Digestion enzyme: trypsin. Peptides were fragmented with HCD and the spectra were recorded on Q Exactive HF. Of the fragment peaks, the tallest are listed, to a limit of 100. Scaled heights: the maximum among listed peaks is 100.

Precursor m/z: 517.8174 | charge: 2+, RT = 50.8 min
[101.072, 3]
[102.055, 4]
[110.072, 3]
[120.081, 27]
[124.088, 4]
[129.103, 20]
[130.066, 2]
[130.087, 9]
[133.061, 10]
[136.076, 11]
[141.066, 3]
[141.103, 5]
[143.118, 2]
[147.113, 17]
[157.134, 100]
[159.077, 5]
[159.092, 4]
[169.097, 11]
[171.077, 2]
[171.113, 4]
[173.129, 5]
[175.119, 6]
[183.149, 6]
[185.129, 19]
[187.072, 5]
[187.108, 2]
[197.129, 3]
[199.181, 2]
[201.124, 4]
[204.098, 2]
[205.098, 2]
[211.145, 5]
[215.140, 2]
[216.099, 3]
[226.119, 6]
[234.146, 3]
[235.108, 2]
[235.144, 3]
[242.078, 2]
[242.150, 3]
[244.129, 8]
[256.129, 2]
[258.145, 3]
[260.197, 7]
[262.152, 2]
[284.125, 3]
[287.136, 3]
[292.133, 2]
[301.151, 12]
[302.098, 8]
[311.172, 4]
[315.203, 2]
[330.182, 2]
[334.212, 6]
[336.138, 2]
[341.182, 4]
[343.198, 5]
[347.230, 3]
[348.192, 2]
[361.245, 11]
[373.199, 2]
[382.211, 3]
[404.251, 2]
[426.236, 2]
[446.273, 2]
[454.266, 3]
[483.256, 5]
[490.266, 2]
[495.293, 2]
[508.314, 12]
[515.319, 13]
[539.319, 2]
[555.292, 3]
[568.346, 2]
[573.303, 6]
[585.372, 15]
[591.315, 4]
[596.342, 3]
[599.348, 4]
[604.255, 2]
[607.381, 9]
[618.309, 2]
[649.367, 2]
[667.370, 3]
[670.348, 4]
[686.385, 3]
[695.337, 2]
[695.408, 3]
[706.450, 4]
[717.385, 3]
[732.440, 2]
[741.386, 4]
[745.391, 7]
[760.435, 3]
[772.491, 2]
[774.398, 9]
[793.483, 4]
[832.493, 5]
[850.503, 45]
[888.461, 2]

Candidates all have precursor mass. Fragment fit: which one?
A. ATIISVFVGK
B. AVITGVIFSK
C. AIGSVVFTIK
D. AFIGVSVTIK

Best fit: C

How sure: very strong
Peak assignments:
147.113,y1
260.197,y2
361.245,y3
508.314,y4
607.381,y5
706.450,y6
793.483,y7
850.503,y8
185.129,b2
242.150,b3
129.103,y1-H2O
130.087,y1-NH3
832.493,y8-H2O
311.172,b4-H2O
157.134,a2
143.118,int(IG-CO)
169.097,int(SV-H2O)
171.113,int(IG)
187.108,int(SV)
197.129,int(TI-H2O)
215.140,int(TI)
226.119,int(GSV-H2O)
244.129,int(GSV)
258.145,int(IGS)
330.182,int(VFT-H2O)
343.198,int(GSVV)
348.192,int(VFT)
120.081,imm. F